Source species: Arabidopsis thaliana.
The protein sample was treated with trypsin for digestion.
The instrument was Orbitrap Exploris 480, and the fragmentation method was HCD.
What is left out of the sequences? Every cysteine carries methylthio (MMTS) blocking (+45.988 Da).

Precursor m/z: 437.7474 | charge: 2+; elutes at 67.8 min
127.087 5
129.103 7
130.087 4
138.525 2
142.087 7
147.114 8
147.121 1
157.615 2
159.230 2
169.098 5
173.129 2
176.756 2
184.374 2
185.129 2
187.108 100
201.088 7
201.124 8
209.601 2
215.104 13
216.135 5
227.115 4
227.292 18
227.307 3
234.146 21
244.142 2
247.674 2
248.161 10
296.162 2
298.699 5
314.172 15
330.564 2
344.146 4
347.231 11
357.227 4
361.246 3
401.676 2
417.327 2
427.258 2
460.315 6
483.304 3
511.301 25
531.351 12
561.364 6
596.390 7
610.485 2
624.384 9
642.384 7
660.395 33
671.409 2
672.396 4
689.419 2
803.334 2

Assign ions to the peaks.
147.114	y1
234.146	y2
347.231	y3
460.315	y4
531.351	y5
660.395	y6
215.104	b2
344.146	b3
129.103	y1-H2O
130.087	y1-NH3
216.135	y2-H2O
642.384	y6-H2O
187.108	a2
173.129	int LS-CO
185.129	int AL
201.088	int EA
201.124	int LS
296.162	int EAL-H2O
314.172	int EAL
427.258	int EALL

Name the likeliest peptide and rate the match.
DVEALLSK - 99%